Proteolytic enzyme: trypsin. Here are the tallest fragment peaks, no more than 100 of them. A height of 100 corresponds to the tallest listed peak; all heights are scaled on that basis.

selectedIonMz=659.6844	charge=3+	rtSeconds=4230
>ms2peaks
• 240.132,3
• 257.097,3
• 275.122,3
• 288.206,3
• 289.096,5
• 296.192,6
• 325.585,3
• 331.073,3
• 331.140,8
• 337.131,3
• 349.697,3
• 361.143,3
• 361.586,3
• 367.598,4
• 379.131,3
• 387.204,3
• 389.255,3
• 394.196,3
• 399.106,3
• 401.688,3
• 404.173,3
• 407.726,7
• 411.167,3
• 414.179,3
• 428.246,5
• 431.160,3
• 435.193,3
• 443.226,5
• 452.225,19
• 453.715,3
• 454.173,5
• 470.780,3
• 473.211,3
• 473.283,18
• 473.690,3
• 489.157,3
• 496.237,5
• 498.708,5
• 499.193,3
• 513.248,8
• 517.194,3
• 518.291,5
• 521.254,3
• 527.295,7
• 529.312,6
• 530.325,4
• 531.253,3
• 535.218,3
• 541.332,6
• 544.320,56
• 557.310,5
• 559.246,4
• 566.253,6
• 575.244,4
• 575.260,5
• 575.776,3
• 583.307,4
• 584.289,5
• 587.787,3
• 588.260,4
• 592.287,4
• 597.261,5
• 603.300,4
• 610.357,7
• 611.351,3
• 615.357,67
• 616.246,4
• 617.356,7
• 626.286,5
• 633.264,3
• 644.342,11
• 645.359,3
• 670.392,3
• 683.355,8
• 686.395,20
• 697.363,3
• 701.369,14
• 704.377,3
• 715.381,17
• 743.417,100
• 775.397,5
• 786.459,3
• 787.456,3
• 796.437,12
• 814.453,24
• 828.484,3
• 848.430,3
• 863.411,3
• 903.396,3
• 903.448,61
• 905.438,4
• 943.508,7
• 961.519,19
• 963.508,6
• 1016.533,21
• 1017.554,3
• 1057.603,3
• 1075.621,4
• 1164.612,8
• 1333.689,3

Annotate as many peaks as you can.
288.206 (y2), 473.283 (y4), 544.320 (y5), 615.357 (y6), 686.395 (y7), 743.417 (y8), 903.448 (y9), 452.225 (y9^2+), 1016.533 (y10), 387.204 (b3), 557.310 (b5), 644.342 (b6), 715.381 (b7), 814.453 (b8), 961.519 (b9), 527.295 (y5-NH3), 697.363 (b7-H2O), 796.437 (b8-H2O), 943.508 (b9-H2O), 786.459 (a8), 289.096 (int(C(+57.02)GA))

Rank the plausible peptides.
{"LC(+57.02)LGLSAVFLC(+57.02)GAAANAIR": "firm, 99%"}